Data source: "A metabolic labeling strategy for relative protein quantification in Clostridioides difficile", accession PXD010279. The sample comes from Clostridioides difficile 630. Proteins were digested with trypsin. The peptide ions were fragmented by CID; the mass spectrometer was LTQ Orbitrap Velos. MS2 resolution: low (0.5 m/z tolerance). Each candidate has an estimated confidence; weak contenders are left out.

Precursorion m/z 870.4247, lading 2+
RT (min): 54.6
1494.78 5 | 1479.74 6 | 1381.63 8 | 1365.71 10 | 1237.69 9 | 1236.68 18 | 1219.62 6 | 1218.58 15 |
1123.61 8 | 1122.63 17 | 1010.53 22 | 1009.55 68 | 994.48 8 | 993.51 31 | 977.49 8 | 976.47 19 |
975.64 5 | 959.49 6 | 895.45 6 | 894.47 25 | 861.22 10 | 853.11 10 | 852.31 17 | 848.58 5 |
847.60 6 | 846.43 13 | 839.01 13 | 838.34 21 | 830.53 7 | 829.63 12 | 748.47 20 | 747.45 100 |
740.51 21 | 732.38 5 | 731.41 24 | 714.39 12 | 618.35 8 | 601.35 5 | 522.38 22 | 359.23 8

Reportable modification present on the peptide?
Yes. Present: oxidation on M8.

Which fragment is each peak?
359.23: y_3 | 522.38: y_4 | 747.45: y_7 | 894.47: y_8 | 1009.55: y_9 | 1122.63: y_10 | 1236.68: y_11 | 1365.71: y_12 | 1479.74: y_13 | 740.51: y_13 2+ | 618.35: b_5 | 731.41: b_6 | 846.43: b_7 | 993.51: b_8 | 1218.58: b_11 | 1381.63: b_12 | 1494.78: b_13 | 601.35: b_5-NH3 | 714.39: b_6-NH3 | 975.64: b_8-H2O | 976.47: b_8-NH3 | 732.38: b_6 isotope | 748.47: y_7 isotope | 847.60: b_7 isotope | 895.45: y_8 isotope | 977.49: b_8-NH3 isotope | 994.48: b_8 isotope | 1010.53: y_9 isotope | 1123.61: y_10 isotope | 1237.69: y_11 isotope

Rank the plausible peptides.
FINENIDM(ox)PGAYLAR [0.99]